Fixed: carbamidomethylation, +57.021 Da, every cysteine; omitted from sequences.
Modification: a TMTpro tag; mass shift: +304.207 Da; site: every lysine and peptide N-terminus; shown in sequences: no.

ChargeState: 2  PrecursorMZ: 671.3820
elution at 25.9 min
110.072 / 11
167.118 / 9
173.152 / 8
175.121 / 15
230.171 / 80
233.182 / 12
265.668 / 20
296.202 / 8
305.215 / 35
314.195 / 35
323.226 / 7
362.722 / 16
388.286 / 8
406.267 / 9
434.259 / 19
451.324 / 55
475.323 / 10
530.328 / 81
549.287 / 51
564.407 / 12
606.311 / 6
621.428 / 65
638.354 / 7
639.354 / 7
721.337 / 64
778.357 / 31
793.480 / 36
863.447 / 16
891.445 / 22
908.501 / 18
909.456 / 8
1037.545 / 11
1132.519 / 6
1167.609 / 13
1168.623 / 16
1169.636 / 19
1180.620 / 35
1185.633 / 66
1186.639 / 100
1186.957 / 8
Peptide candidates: {"EDGDGLK": 0.99}
Chemical formula: C45[13C]14H98N10[15N]4O20
Calculated mass: 1340.7433 Da
Share of listed intensity explained: 42%
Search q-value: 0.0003
From protein: Tomoregulin-1 (Tmeff1, Q6PFE7)
Taxon: Mus musculus
Order taken from the database: none
What each peak is:
- 305.215: intact tag
- 406.267: a1+
- 434.259: b1+
- 451.324: y1+
- 549.287: b2+
- 564.407: y2+
- 606.311: b3+
- 621.428: y3+
- 721.337: b4+
- 778.357: b5+
- 793.480: y5+
- 863.447: a6+
- 891.445: b6+
- 908.501: y6+

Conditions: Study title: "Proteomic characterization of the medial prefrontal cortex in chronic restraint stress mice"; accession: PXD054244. The sample analysed here came from Mus musculus. Medial prefrontal cortex lysed in SDS buffer with protease inhibitors, reduced with DTT, alkylated with iodoacetamide, acetone precipitated, digested, TMT labelled; LC-MS/MS on Orbitrap Fusion Lumos. Sample details: material: medial prefrontal cortex. Enzyme: trypsin. Data acquired on Orbitrap Fusion Lumos.